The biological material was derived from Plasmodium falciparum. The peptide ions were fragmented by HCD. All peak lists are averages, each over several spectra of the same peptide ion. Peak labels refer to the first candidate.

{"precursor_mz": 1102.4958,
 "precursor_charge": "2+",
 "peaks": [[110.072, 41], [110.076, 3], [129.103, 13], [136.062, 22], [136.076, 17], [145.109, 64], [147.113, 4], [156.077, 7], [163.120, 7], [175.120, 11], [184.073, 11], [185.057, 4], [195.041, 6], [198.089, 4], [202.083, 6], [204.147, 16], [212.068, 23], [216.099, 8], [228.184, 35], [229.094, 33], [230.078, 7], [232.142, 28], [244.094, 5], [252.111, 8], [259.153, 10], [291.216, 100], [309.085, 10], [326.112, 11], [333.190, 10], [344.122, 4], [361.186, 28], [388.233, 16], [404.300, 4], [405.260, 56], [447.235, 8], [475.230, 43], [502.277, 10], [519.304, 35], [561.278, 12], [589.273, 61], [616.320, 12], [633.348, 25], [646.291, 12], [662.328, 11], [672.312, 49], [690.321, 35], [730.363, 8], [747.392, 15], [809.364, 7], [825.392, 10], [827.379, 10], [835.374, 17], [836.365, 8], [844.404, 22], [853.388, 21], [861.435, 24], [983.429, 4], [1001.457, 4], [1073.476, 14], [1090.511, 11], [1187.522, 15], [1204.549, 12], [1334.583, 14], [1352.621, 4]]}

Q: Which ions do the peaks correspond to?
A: Y immonium 136.076; cleaved tag 145.109; internal NT-H2O 198.089; internal ND-CO 202.083; a1 204.147; internal NT 216.099; internal NN 229.094; internal ND 230.078; b1 232.142; internal EN 244.094; y1 291.216; a2 333.190; internal NND 344.122; b2 361.186; y2-NH3 388.233; y2 405.260; a3 447.235; b3 475.230; y3-NH3 502.277; y3 519.304; a4 561.278; b4 589.273; y4-NH3 616.320; y4 633.348; a5 662.328; b5-H2O 672.312; b5 690.321; y5-NH3 730.363; y5 747.392; a6 825.392; b6-H2O 835.374; b6-NH3 836.365; y6-NH3 844.404; b6 853.388; y6 861.435; b7-NH3 983.429; y8-NH3 1073.476; y8 1090.511; y9-NH3 1187.522; y9 1204.549; y10-NH3 1334.583

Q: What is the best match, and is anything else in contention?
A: [iTRAQ4plex]-SENNTYFNNDNNNNNK[iTRAQ4plex], 99%

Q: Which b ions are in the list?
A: b1, b2, b3, b4, b5 and b6.

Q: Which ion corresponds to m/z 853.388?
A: The peak at m/z 853.388 is assigned to b6, which represents the first 6 residues (SENNTY), charge 1+.

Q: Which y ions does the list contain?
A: y1, y2, y3, y4, y5, y6, y8 and y9.